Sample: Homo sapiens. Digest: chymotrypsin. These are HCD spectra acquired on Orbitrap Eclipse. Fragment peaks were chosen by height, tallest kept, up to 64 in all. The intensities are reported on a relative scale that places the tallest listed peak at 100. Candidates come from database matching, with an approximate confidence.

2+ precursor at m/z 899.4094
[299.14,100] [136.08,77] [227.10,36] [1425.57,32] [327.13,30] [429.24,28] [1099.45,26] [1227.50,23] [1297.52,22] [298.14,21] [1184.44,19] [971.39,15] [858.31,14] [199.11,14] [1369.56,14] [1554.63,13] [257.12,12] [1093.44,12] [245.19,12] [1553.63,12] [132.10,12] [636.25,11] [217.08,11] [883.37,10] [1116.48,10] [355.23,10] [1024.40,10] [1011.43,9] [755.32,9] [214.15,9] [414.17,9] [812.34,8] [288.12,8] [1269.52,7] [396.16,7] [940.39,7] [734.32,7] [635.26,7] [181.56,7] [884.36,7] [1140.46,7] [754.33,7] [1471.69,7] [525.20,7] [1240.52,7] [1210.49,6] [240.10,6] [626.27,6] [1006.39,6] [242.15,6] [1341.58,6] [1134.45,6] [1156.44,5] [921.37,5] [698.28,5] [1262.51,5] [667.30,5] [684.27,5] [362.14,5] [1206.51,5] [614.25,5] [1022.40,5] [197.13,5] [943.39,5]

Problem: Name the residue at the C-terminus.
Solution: Leucine or isoleucine, written L/I.

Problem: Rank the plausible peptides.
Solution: YYSEADASHC[Carbamidomethyl]IQQIL, probability 99%

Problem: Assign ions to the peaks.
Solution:
- 132.10: y1
- 245.19: y2
- 1471.69: y13
- 327.13: b2
- 414.17: b3
- 614.25: b5
- 1024.40: b9
- 1184.44: b10
- 1297.52: b11
- 1425.57: b12
- 1553.63: b13
- 355.23: y3-18
- 396.16: b3-18
- 525.20: b4-18
- 1006.39: b9-18
- 299.14: a2
- 1156.44: a10
- 1269.52: a11
- 214.15: int. IQ-28
- 217.08: int. SE
- 242.15: int. IQ
- 257.12: int. QQ
- 288.12: int. SEA
- 136.08: imm(Y)
- 1554.63: b13 13C

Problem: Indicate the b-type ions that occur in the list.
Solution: b2, b3, b5, b9, b10, b11, b12 and b13.

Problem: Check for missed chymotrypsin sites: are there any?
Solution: The count is 2, after Y1 and Y2.

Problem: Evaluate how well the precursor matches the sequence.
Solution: The theoretical value, m/z 899.4093, yields a relative error of +0.2 ppm.

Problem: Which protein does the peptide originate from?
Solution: Calcium/calmodulin-dependent protein kinase type II subunit beta (CAMK2B, Q13554), residues 107 to 121 (other genes whose proteins hold it: 2).